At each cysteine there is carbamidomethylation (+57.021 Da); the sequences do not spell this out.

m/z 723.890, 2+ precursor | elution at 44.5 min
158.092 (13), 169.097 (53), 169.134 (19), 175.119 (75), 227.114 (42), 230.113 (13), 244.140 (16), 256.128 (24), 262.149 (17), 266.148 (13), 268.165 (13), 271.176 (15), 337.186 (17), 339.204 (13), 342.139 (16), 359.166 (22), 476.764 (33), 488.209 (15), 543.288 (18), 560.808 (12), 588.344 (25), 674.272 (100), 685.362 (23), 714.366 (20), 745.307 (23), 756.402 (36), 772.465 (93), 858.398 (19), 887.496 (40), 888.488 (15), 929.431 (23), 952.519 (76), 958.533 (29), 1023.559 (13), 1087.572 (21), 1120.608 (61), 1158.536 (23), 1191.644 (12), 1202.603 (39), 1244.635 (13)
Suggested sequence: SAPAPAPVAAAPEAAR [very strong, 99%]
Mods: none
Formula: C63H103N19O20
Monoisotopic mass: 1445.7627 Da
Intensity explained: 39%
Backbone bonds with an ion: 8 of 15
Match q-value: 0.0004
Residues the ladder does not order: S1-P3, P7-V8, P12-A15
Explained peaks: 175.119 = y1, 543.288 = y5, 685.362 = y7, 756.402 = y8, 952.519 = y10, 476.764 = y10++, 1023.559 = y11, 1120.608 = y12, 560.808 = y12++, 1191.644 = y13, 256.128 = b3, 158.092 = y1-NH3, 266.148 = internal-PAP, 268.165 = internal-APV, 337.186 = internal-APAP, 339.204 = internal-APVA

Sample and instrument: The sample is from Cupriavidus metallidurans CH34. The enzyme used for digestion was trypsin. The instrument in this experiment was Orbitrap Exploris 480; ions were fragmented by HCD.